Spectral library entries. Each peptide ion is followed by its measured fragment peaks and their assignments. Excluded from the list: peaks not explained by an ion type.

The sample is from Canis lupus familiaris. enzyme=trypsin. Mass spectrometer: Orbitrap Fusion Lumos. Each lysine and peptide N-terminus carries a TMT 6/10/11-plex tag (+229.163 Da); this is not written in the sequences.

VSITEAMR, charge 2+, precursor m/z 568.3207
102.055   4 [immonium E]
104.053   6 [immonium M]
112.087   4 [immonium R-NH3]
158.093   11 [y1-NH3]
175.119   57 [y1]
230.171   100 [tag ion]
231.098   4 [TE internal]
289.133   18 [y2-NH3]
301.244   25 [a1]
302.135   7 [TEA internal]
329.239   26 [b1]
360.171   9 [y3-NH3]
377.197   40 [y3]
416.271   21 [b2]
501.361   7 [a3]
506.241   5 [y4]
511.346   3 [b3-H2O]
529.356   23 [b3]
559.317   11 [parent-H2O^2]
590.262   5 [y5-NH3]
607.287   9 [y5]
612.393   14 [b4-H2O]
630.404   30 [b4]
720.373   8 [y6]
731.451   11 [a5]
741.437   8 [b5-H2O]
759.446   76 [b5]
789.393   4 [y7-H2O]
802.489   5 [a6]
807.405   60 [y7]
812.475   3 [b6-H2O]
830.484   59 [b6]
961.519   12 [b7]
Confidence: 0.99

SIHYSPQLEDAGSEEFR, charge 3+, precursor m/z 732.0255
110.071   19 [immonium H]
120.081   6 [immonium F]
136.075   33 [immonium Y]
158.092   6 [y1-NH3]
175.119   21 [y1]
226.118   44 [y3^2]
230.170   39 [tag ion]
251.102   6 [YS internal]
284.176   33 [b3^2]
305.161   5 [y2-NH3]
313.151   7 [SPQ internal]
317.202   26 [b1]
322.187   18 [y2]
339.202   5 [PQL internal]
402.291   15 [a2]
430.286   65 [b2]
451.229   8 [y3]
468.245   6 [PQLE internal]
539.350   24 [a3]
567.346   100 [b3]
667.306   5 [y5]
702.413   12 [a4]
724.326   19 [y6]
730.409   44 [b4]
789.446   11 [a5]
795.364   52 [y7]
799.429   23 [b5-H2O]
817.440   68 [b5]
910.391   33 [y8]
914.496   13 [b6]
1021.424   6 [y9-H2O]
1039.434   32 [y9]
1042.553   16 [b7]
1152.517   38 [y10]
1263.551   14 [y11-NH3]
1280.569   5 [y11]
1377.636   14 [y12]
Confidence: 0.99